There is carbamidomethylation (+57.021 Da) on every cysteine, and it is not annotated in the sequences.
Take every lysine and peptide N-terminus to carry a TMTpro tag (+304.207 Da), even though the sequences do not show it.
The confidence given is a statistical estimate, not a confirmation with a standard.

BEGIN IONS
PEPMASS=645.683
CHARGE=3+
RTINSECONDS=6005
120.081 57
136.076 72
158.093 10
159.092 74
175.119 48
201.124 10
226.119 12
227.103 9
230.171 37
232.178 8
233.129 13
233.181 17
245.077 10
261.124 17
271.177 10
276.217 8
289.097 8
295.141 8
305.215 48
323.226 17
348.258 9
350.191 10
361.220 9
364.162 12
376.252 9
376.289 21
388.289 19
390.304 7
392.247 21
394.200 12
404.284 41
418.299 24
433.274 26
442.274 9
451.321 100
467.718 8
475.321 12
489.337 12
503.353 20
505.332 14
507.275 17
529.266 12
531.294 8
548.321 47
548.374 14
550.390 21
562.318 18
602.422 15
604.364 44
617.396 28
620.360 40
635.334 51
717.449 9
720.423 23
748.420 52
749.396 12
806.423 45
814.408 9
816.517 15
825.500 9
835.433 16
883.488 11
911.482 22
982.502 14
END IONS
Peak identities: 451.32 y1; 550.39 y2; 392.25 b1; 507.28 b2; 635.33 b4; 748.42 b5; 911.48 b6; 720.42 a5; 883.49 a6; 136.08 Imm-Y; 159.09 Imm-W; 305.22 whole tag
Proposed peptide: SDAGLYWCQVK (prob. 99%)
Elemental formula: C75[13C]14H137N17[15N]4O24S; Share of listed intensity explained: 36%; Bond coverage: 7 of 10; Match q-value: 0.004; Organism: Rattus norvegicus; Neutral mass: 1934.027 Da

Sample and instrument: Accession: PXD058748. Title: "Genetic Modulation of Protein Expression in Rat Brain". Sample species: Rattus norvegicus. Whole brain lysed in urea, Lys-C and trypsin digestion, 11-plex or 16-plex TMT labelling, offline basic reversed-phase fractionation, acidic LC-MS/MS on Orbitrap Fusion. Digestion enzyme: trypsin. Precursors were fragmented using HCD; instrument: Orbitrap Fusion.